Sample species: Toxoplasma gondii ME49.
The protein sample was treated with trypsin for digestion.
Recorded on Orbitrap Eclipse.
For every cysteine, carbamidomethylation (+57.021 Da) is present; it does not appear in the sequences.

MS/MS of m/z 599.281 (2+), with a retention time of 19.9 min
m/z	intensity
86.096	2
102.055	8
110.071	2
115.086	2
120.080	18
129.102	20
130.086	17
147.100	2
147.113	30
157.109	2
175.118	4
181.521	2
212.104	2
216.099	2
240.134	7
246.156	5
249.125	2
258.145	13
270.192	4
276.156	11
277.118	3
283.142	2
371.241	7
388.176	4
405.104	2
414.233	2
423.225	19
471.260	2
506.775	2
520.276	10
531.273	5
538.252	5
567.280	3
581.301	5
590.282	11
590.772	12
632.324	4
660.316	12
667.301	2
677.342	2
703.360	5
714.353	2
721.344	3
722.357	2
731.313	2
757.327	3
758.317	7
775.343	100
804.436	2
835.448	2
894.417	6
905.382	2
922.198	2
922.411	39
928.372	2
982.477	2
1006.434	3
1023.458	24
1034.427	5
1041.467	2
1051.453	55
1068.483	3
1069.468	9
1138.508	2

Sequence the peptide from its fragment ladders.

The precursor ion at m/z 599.281 carries charge 2+, so its neutral mass is 1196.547 Da.

y series, reading in from the C-terminus, initial value water plus a proton (19.018):
y1 147.113: +128.095 = K
y2 276.156: +129.043 = E
y3 423.225: +147.069 = F
y4 538.252: +115.027 = D
y5 667.301: +129.049 = E
y7 928.372: +261.071 = a gap that may be C(+57.02) + T, or M(+15.99) + N (this step gives no order)
y8 1041.467: +113.095 = L/I
Between the last y ion and the whole peptide (MH+): 156.09 = R

The b-ion series, read from the N-terminus, with a start of 1.007 (one proton):
b2 270.192: +269.185 = a gap that may be L/I + R (this step gives no order)
b3 371.241: +101.049 = T
b4 531.273: +160.032 = C(+57.02)
b5 660.316: +129.043 = E
b6 775.343: +115.027 = D
b7 922.411: +147.068 = F
b8 1051.453: +129.042 = E
Delta (MH+ - H2O - last b): 128.09 = K

Matched peptide: RLTCEDFEK. Calculated mass: 1196.550 Da. The steps do not tell L from I, so the letters chosen there are not shown by the ladders.

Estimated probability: 0.99
Identified fragments:
ion	m/z
y1	147.113
y2	276.156
y3	423.225
y4	538.252
y5	667.301
y7	928.372
y8	1041.467
b2	270.192
b3	371.241
b4	531.273
b5	660.316
b6	775.343
b6²⁺	388.176
b7	922.411
b8	1051.453
y1-H2O	129.102
y1-NH3	130.086
y2-H2O	258.145
b6-H2O	757.327
b6-NH3	758.317
b7-NH3	905.382
b8-NH3	1034.427
a5	632.324
a7	894.417
a8	1023.458
precursor-H2O²⁺	590.282
precursor-NH3²⁺	590.772
int. FE-CO	249.125
int. FE	277.118
imm. L/I	86.096
imm. E	102.055
imm. F	120.080